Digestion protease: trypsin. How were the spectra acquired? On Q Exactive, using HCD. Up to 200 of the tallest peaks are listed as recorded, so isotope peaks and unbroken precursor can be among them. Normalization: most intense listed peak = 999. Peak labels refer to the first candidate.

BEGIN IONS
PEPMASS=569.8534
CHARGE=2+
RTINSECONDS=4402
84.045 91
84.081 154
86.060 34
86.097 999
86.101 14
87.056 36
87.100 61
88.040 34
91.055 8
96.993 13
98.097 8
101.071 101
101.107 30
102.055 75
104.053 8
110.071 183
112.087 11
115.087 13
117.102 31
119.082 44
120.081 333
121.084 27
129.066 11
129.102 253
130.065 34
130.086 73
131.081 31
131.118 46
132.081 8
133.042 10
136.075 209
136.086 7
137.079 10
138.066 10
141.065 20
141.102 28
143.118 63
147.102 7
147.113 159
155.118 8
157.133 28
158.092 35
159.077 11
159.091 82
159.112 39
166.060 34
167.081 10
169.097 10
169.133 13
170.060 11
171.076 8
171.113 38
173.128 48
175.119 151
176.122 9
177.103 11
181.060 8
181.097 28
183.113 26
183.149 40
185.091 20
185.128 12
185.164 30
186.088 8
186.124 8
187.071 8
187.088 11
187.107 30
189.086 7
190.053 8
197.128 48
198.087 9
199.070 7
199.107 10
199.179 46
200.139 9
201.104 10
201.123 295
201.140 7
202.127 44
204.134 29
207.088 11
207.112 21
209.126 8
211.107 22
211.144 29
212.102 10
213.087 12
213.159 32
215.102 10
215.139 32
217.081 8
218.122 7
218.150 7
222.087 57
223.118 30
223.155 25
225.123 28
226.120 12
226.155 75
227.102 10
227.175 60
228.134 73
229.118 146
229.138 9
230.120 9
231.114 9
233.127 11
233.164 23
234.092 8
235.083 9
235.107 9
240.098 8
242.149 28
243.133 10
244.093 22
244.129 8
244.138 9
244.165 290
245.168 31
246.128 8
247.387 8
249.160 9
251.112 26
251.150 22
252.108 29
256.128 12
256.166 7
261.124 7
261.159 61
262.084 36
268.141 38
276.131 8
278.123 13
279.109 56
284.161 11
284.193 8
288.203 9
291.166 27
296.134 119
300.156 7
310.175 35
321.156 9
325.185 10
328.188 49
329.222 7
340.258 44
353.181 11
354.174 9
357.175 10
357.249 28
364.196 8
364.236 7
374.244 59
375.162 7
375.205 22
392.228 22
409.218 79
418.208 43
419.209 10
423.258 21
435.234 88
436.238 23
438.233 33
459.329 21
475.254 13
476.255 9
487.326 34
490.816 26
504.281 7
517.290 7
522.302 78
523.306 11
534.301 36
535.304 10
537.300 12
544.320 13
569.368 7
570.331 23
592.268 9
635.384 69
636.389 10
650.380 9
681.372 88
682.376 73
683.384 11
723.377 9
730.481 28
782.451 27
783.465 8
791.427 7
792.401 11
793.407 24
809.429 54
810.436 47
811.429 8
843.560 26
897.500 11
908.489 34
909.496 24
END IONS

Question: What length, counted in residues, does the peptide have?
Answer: 9 amino acid residues.

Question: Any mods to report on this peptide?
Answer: Yes, it has carbamidomethylation on the N-terminus.

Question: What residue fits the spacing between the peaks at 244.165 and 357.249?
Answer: The peaks are 113.084 apart, matching leucine or isoleucine (L/I) with residue mass 113.084.

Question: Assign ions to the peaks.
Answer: y1 +K = 147.113, y2 +P = 244.165, y3 +L = 357.249, y6 +LLF = 730.481, y7 +I = 843.560, y8++ +H = 490.816, b1 +[Carbamidomethyl]-T = 159.077, b2 +H = 296.134, b3 +I = 409.218, b4 +L = 522.302, b5 +L = 635.384, b6 +F = 782.451, y1-H2O = 129.102, y1-NH3 = 130.086, y2-H2O = 226.155, b2-H2O = 278.123, a1 = 131.081, a2 = 268.141, internal ILL = 340.258, internal LLF = 374.244, internal ILLF = 487.326, imm K-NH3 = 84.081, imm L/I = 86.097, imm K = 101.107, imm H = 110.071, imm F = 120.081, imm L/I isotope = 87.100, imm F isotope = 121.084, y2 isotope = 245.168, b4 isotope = 523.306, b5 isotope = 636.389

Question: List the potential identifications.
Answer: [Carbamidomethyl]-THILLFLPK, 0.85

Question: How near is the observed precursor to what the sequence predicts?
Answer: With a calculated m/z of 569.8528, the error comes to +1.1 ppm.

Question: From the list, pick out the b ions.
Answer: b1, b2, b3, b4, b5 and b6.